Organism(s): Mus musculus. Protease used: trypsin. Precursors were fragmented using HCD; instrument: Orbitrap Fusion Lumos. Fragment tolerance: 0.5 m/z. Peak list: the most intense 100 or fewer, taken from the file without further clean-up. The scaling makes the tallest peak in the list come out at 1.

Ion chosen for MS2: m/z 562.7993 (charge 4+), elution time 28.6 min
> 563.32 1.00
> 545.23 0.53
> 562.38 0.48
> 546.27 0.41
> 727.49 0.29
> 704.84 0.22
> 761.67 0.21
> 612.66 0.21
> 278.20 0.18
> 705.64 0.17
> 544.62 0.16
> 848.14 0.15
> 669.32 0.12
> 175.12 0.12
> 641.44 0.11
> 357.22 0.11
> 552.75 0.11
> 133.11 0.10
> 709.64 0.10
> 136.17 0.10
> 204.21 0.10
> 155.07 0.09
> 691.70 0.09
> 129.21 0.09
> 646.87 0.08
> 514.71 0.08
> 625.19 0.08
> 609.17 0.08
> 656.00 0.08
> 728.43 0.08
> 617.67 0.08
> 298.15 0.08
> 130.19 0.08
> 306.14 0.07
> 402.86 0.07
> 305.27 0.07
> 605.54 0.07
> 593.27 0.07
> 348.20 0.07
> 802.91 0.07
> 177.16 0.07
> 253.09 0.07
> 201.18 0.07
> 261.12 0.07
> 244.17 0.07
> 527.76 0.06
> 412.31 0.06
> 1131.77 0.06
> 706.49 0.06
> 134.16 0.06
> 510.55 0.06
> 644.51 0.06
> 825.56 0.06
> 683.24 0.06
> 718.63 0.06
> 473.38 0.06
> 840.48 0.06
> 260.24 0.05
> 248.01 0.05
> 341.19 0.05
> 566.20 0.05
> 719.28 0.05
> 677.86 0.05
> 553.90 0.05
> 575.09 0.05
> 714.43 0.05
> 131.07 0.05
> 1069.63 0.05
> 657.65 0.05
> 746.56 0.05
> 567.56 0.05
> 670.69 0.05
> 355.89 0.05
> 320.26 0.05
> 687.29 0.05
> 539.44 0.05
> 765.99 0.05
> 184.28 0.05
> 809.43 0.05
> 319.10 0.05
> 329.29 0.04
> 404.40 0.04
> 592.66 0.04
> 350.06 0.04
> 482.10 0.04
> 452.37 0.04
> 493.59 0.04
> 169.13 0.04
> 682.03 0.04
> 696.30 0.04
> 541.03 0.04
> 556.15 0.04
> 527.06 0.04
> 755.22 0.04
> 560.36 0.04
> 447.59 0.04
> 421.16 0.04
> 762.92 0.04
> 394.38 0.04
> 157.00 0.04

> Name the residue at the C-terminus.
Lysine, symbol K.

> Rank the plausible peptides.
RTVPTGDLALRPGTVSGYEMK
Conf.: 99%

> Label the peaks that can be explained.
a1 or y1-H2O (129.21), immonium Y (136.17), y2-H2O (260.24), y2 (278.20), a3 (329.29), b3 (357.22), b11³⁺ (394.38), y11²⁺ or b6 (612.66), y12²⁺ (669.32), y13²⁺ (704.84), y6 (714.43), b14²⁺ (718.63), b7 (727.49), b7 iso1 (728.43), y14²⁺ (761.67), b8 (840.48)

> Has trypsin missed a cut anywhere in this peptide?
1 altogether: after R1.

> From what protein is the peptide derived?
Periaxin (Prx, O55103), residues 98 to 118.

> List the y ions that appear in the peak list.
y2, y6, y12, y13 and y14.